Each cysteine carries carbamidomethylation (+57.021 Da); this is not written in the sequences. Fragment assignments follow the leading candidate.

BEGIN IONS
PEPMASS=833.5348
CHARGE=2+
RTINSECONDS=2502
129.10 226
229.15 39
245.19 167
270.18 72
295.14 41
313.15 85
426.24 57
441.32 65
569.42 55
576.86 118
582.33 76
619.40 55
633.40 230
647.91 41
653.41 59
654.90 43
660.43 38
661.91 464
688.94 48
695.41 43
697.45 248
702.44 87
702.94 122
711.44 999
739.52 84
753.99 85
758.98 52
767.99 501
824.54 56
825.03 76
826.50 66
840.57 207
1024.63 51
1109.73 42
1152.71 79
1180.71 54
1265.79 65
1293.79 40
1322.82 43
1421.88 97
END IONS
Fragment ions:
m/z 245.19: y2
m/z 270.18: internal-IGV
m/z 295.14: internal-PSQ-18
m/z 313.15: internal-PSQ
m/z 426.24: internal-PSQI
m/z 441.32: b4
m/z 569.42: b5
m/z 576.86: b11^2+
m/z 582.33: internal-PSQIGV
m/z 633.40: b12^2+
m/z 661.91: b13^2+
m/z 702.44: b14-18^2+
m/z 702.94: b14-17^2+
m/z 711.44: b14^2+
m/z 739.52: b7
m/z 758.98: b15-18^2+
m/z 767.99: b15^2+
m/z 824.54: precursor-18^2+
m/z 826.50: y8
m/z 840.57: b8
m/z 1152.71: b11
m/z 1265.79: b12
m/z 1322.82: b13
m/z 1421.88: b14
Best match: KLAKKGLTPSQIGVIL
Assignment confidence: 99%
Molecular formula: C77H140N20O20
Intensity explained: 77%
Cleavages seen: 9 of 15

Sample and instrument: In terms of species, the sample is from Homo sapiens. The sample: strain: HEK 293T; extract: chymotrypsin digest. Proteolysis: chymotrypsin. MS instrument: Q Exactive | fragmentation: HCD.